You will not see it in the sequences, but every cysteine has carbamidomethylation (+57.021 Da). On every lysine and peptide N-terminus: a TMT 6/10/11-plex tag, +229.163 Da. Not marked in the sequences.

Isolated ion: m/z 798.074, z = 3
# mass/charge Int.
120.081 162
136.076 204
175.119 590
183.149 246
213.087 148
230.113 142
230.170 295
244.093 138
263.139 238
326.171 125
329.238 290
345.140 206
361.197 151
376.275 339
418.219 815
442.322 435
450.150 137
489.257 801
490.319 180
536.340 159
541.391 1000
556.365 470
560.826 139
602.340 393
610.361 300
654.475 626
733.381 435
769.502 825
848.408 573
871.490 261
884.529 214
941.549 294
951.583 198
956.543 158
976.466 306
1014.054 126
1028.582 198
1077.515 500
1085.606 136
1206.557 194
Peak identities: 175.119 (y1 +R) | 361.197 (y2 +W) | 418.219 (y3 +G) | 489.257 (y4 +A) | 602.340 (y5 +L) | 733.381 (y6 +M) | 848.408 (y7 +D) | 976.466 (y8 +Q) | 1077.515 (y9 +T) | 1206.557 (y10 +E) | 329.238 (b1 +V) | 442.322 (b2 +L) | 541.391 (b3 +V) | 654.475 (b4 +L) | 769.502 (b5 +D) | 884.529 (b6 +N[Deamidated]) | 941.549 (b7 +G) | 1028.582 (b8 +S) | 1085.606 (b9 +G) | 230.113 (internal-TQ) | 244.093 (internal-QD) | 345.140 (internal-TQD) | 230.170 (intact tag)
Possible identities:
1. VLVLDN[Deamidated]GSGTETQDMLAGWR: 0.99
Modified residues: deamidation on N6
Bonds covered: 19 of 19
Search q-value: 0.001
Precursor neutral mass: 2391.200 Da

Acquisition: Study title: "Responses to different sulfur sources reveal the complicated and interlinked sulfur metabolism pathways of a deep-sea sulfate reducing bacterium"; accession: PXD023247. Species sampled: Oceanidesulfovibrio marinus. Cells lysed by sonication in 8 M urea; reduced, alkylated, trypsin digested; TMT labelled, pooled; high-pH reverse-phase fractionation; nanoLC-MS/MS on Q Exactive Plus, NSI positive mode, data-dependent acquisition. Sample details: run type: fraction series; strain: CS1; material: cells. Digested with trypsin. Acquisition details: instrument Q Exactive Plus, fragmentation HCD.